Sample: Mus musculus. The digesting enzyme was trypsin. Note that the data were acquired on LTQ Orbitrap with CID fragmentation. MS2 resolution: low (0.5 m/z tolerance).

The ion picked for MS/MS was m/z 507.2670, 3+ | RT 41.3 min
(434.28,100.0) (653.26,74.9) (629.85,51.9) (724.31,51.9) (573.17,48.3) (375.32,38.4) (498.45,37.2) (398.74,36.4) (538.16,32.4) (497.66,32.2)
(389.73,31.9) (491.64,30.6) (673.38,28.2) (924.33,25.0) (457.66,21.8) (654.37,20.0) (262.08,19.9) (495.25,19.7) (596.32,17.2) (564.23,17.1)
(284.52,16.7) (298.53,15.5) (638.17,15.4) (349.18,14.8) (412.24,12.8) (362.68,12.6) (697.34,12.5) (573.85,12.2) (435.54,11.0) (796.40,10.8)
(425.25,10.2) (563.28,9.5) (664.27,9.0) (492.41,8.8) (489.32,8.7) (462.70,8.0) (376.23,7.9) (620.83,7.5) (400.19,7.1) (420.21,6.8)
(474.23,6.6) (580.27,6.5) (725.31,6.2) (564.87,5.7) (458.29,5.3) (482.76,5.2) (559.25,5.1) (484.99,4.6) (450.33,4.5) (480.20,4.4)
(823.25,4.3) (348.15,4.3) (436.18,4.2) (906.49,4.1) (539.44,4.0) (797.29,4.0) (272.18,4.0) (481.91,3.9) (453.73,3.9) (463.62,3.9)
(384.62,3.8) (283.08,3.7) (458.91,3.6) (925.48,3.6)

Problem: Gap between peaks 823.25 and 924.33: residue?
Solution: The spacing comes out at 101.08. That corresponds to threonine (T), residue mass 101.05.

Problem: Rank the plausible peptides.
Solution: DRQPVTVADYISR
Match probability: 99%

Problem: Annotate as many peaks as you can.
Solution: 434.28: b(8)++; 653.26: y(5)+; 629.85: b(11)++; 724.31: y(6)+; 573.17: b(10)++; 375.32: y(3)+; 398.74: b(7)++; 538.16: y(4)+; 389.73: b(7)-H2O++; 491.64: b(9)++; 673.38: b(12)++; 924.33: y(8)+; 654.37: y(5)+ 13C; 262.08: y(2)+; 596.32: b(5)+; 564.23: b(10)-H2O++; 298.53: b(5)++; 349.18: b(6)++; 412.24: y(7)++; 362.68: y(6)++; 697.34: b(6)+; 796.40: b(7)+; 425.25: b(8)-H2O++; 664.27: b(12)-H2O++; 462.70: y(8)++; 376.23: y(3)+ 13C; 400.19: b(3)+; 725.31: y(6)+ 13C; 480.20: b(4)-NH3+; 823.25: y(7)+; 797.29: b(7)+ 13C; 272.18: b(2)+; 925.48: y(8)+ 13C